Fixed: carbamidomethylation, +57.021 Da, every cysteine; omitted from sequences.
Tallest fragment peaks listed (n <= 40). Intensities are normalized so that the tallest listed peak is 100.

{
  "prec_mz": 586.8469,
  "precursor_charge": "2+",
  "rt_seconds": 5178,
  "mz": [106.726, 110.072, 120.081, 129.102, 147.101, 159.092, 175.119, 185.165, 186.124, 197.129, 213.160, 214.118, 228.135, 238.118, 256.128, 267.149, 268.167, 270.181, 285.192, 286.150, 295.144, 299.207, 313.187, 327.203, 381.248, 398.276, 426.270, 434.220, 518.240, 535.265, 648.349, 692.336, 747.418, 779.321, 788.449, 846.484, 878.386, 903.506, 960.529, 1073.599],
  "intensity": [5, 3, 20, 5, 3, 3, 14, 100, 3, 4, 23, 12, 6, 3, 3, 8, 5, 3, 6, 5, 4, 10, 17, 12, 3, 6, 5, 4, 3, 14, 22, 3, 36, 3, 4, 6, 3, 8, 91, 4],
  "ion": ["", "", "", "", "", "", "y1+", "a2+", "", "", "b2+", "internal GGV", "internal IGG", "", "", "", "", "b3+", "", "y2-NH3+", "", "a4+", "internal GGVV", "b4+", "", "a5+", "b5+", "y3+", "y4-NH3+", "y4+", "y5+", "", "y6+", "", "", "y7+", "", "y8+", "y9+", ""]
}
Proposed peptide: VIGGVVITMQR - confident, 99%
Chemical formula: C51H93N15O14S | Calculated mass: 1171.6747 Da | Intensity explained: 81% | Bond coverage: 8 of 10 | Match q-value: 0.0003 | Protein: Uncharacterized protein (CHLRE_02g077850v5, A0A2K3E0A7) | Position in protein: 735-745 | Order taken from the database: V1-I2, M9-Q10

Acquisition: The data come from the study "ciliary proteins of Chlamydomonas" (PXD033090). The sample material stems from Chlamydomonas reinhardtii. Recorded for this sample: strain: 21gr (CC-1690, mt+); genotype: wild type; material: cilia. The digesting enzyme was trypsin. These are HCD spectra acquired on Q Exactive HF.